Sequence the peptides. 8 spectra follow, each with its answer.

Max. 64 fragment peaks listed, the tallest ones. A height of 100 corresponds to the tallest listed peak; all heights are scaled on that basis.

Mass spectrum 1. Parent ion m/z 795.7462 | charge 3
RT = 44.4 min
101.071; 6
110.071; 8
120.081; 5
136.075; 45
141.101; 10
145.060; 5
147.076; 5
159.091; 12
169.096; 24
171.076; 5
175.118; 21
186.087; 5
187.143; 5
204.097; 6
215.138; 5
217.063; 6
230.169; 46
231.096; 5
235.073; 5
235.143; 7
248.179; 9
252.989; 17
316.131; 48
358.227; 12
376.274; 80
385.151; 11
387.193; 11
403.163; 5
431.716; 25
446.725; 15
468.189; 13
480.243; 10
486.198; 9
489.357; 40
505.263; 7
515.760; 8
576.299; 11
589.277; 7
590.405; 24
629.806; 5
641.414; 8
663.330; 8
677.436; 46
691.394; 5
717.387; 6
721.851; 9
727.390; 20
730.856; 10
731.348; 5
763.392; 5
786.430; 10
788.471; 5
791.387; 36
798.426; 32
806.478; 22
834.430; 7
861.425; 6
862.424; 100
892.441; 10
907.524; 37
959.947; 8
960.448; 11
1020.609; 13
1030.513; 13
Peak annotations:
imm Q: 101.071
internal-AP-CO: 141.101
internal-AP: 169.096
internal-TL-CO: 187.143
internal-TL: 215.138
internal-M[Oxidation]S-H2O: 217.063
tag ion: 230.169
internal-TE: 231.096
internal-M[Oxidation]S: 235.073
internal-PAM[Oxidation]: 316.131
b1+: 358.227
y1+: 376.274
internal-PAM[Oxidation]S: 403.163
y2+: 489.357
b2+: 505.263
b3+: 576.299
y3+: 590.405
b4+: 663.330
y4+: 677.436
b5-CH4SO+: 727.390
a5+: 763.392
y5-H2O+: 788.471
b5+: 791.387
b6-CH4SO+: 798.426
y5+: 806.478
a6+: 834.430
b6+: 862.424
y6+: 907.524
y7+: 1020.609
b8+: 1030.513
Suggested sequence: [TMT6plex]-QM[Oxidation]ASQAPAM[Oxidation]STLTESTLK[TMT6plex] - very high

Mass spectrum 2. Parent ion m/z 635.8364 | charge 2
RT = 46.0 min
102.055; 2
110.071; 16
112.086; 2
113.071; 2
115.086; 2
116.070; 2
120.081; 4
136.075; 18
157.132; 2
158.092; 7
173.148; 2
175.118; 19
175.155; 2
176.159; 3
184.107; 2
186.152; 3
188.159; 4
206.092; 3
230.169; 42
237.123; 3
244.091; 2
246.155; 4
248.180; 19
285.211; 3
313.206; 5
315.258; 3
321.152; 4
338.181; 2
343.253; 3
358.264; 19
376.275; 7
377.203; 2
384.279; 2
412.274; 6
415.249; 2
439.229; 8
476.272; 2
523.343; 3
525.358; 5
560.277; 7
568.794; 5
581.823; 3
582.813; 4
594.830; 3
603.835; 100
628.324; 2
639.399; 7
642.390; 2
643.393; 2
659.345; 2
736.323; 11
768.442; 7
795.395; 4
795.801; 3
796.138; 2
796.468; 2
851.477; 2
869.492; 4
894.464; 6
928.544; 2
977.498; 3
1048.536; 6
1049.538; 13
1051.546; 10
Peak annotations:
imm E: 102.055
imm R-NH3: 112.086
imm Y: 136.075
y1-NH3+: 158.092
y1+: 175.118
tag ion: 230.169
y2-NH3+: 321.152
y2+: 338.181
b1+: 377.203
b2-CH4SO+: 412.274
y3+: 439.229
b2+: 476.272
b3-CH4SO+: 525.358
parent-CH4SO++: 603.835
b4-CH4SO+: 639.399
b5-CH4SO+: 768.442
y6+: 795.395
b6-CH4SO+: 869.492
y7+: 894.464
Suggested sequence: [TMT6plex]-M[Oxidation]VLNETYR - very high

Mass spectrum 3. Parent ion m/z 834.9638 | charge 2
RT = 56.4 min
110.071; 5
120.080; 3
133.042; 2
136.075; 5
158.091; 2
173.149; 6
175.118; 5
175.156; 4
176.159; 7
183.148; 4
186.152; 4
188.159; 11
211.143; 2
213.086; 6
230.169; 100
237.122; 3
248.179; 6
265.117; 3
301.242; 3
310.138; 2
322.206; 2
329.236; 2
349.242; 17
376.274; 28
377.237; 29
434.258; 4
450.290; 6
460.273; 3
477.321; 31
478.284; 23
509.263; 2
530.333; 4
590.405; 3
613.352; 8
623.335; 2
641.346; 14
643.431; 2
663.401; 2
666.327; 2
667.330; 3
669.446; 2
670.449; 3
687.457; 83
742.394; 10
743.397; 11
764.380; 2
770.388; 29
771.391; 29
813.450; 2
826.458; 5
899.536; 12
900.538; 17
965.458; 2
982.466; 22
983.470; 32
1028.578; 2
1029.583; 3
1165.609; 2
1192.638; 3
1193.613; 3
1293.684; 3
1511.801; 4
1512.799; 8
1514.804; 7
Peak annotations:
imm F: 120.080
imm Y: 136.075
internal-PI-CO: 183.148
internal-PI: 211.143
internal-PD: 213.086
tag ion: 230.169
internal-TY-CO: 237.122
internal-TY: 265.117
internal-PDP: 310.138
a1+: 349.242
y1+: 376.274
b1+: 377.237
a2+: 450.290
b2-H2O+: 460.273
y2+: 477.321
b2+: 478.284
y3+: 590.405
a3+: 613.352
b3-H2O+: 623.335
b3+: 641.346
y4-H2O+: 669.446
y4+: 687.457
a4+: 742.394
b4+: 770.388
b4+ isotope: 771.391
y6+: 899.536
b6+: 982.466
y7+: 1028.578
Suggested sequence: [TMT6plex]-FTYEPDPITK[TMT6plex] - very high

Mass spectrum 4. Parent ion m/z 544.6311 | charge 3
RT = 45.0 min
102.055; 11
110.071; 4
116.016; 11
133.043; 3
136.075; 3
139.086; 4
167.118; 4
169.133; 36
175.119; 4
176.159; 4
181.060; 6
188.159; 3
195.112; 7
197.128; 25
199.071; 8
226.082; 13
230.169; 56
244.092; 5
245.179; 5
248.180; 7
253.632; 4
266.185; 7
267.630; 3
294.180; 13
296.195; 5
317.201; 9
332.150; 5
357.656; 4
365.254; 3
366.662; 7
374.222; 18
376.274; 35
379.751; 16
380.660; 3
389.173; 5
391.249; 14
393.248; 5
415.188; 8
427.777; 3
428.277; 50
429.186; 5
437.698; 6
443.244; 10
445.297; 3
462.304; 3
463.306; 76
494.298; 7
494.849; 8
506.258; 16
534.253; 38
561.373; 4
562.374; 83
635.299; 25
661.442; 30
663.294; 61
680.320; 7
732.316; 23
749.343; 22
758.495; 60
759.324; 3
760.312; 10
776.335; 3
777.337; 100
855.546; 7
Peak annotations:
imm E: 102.055
imm C(cam): 133.043
internal-PP-CO: 167.118
internal-PV-CO: 169.133
internal-PP: 195.112
internal-PV: 197.128
internal-EN-H2O: 226.082
tag ion: 230.169
internal-EN: 244.092
internal-PPV: 294.180
internal-PVV: 296.195
b1+: 317.201
b2+: 374.222
y1+: 376.274
y5++: 379.751
internal-PPVV: 393.248
y6++: 428.277
y2-H2O+: 445.297
y2+: 463.306
a3+: 506.258
b3+: 534.253
y3+: 562.374
a4+: 635.299
y4+: 661.442
b4+: 663.294
a5+: 749.343
y5+: 758.495
b5-H2O+: 759.324
b5-NH3+: 760.312
b5+: 777.337
y6+: 855.546
Suggested sequence: [TMT6plex]-SGC[Carbamidomethyl]ENPPVVSK[TMT6plex] - very high

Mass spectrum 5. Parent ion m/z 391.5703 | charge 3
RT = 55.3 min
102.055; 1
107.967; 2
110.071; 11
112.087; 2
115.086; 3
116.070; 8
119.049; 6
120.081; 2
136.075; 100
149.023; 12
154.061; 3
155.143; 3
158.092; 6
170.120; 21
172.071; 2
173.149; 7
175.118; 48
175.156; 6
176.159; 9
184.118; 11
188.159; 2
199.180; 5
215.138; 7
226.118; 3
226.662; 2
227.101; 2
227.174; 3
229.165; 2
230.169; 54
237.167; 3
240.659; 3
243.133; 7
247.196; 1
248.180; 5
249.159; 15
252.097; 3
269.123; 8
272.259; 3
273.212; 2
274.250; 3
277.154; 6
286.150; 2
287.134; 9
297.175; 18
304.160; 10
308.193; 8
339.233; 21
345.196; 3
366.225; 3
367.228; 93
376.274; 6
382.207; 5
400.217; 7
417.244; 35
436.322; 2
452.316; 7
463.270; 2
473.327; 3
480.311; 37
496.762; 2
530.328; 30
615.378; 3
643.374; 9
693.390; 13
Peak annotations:
imm E: 102.055
imm H: 110.071
imm R-NH3: 112.087
imm Y: 136.075
y1-NH3+: 158.092
y1+: 175.118
b1++: 184.118
internal-IL-CO: 199.180
internal-LE-CO: 215.138
internal-IL: 227.174
tag ion: 230.169
b2++: 240.659
internal-LE: 243.133
internal-LY-CO: 249.159
internal-LY: 277.154
y2-H2O+: 286.150
y2-NH3+: 287.134
y2+: 304.160
a1+: 339.233
b1+: 367.228
y3-NH3+: 400.217
y3+: 417.244
a2+: 452.316
b2+: 480.311
y4+: 530.328
a3+: 615.378
b3+: 643.374
y5+: 693.390
Suggested sequence: [TMT6plex]-HLYILER - very high

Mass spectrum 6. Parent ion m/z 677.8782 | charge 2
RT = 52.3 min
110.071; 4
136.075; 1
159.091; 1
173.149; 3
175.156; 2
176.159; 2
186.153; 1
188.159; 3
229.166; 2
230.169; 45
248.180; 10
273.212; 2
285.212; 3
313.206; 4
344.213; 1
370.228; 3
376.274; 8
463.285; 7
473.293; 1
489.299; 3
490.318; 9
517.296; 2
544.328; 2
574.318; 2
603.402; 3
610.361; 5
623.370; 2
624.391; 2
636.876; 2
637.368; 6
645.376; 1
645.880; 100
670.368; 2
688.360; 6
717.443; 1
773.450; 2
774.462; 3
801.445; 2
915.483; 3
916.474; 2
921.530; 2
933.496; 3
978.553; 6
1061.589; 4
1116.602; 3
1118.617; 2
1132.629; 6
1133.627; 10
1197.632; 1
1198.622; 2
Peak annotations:
tag ion: 230.169
b2-CH4SO+: 370.228
y1+: 376.274
y2-NH3+: 473.293
y2+: 490.318
b3-CH4SO+: 517.296
b4-CH4SO+: 574.318
y3+: 603.402
parent-CH4SO++: 645.880
b5-CH4SO+: 688.360
y4+: 717.443
y5+: 774.462
b6-CH4SO+: 801.445
b7-CH4SO+: 915.483
y6+: 921.530
y7+: 978.553
Suggested sequence: [TMT6plex]-M[Oxidation]GFGNLNK[TMT6plex] - high

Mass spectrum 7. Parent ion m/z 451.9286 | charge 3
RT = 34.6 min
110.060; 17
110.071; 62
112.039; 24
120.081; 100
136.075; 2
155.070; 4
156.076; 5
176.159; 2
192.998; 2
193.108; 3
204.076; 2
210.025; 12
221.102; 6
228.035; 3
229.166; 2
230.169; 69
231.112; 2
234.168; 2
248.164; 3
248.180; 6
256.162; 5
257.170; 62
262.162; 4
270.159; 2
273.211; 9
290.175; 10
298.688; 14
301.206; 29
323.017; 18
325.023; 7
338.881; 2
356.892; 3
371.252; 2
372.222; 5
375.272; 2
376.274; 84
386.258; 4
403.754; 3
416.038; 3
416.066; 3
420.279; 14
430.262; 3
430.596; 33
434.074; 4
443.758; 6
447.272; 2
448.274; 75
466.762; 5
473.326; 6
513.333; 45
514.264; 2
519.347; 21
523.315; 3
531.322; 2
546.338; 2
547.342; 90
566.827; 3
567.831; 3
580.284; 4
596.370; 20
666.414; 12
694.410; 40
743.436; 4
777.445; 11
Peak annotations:
imm H: 110.071
imm F: 120.081
tag ion: 230.169
y2++: 257.170
a1+: 273.211
b1+: 301.206
y1+: 376.274
a2+: 420.279
b2-H2O+: 430.262
parent-CH4SO+++: 430.596
b2+: 448.274
y2+: 513.333
a3+: 519.347
b3+: 547.342
y3-CH4SO+: 596.370
a4+: 666.414
b4+: 694.410
y4-CH4SO+: 743.436
b5-CH4SO+: 777.445
Suggested sequence: [TMT6plex]-AFVFM[Oxidation]HK[TMT6plex] - very high

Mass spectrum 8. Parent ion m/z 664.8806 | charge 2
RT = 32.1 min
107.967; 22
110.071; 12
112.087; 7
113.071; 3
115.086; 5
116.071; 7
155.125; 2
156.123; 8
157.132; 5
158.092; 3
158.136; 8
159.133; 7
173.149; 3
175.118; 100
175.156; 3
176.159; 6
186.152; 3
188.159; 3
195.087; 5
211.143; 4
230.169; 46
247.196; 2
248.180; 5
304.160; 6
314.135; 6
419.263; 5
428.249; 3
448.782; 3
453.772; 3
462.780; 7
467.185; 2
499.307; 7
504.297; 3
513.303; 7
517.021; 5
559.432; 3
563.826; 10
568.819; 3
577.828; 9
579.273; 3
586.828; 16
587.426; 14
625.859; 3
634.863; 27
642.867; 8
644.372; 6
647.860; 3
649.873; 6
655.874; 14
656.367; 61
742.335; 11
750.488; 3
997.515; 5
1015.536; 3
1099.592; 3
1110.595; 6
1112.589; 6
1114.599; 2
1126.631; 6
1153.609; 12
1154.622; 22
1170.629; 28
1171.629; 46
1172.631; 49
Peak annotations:
imm R-NH3: 112.087
y1-NH3+: 158.092
y1+: 175.118
tag ion: 230.169
y2+: 304.160
b4-H2O++: 453.772
b4++: 462.780
b5-H2O++: 504.297
b5++: 513.303
a1+: 559.432
b6-H2O++: 568.819
b6++: 577.828
y5+: 579.273
b1+: 587.426
parent-H2O++: 655.874
parent-NH3++: 656.367
y6+: 742.335
b2+: 750.488
Suggested sequence: [TMT6plex]-K[TMT6plex]YSSTER - high

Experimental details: The material is from Mus musculus. Sample conditions: material: CD4+ T cell blasts; extract: streptavidin affinity purification; mixed: p110δ-AviTag vs control pull-down, unstimulated vs TCR-stimulated. The protease used was trypsin. MS2 spectra: HCD, acquired on Q Exactive Plus.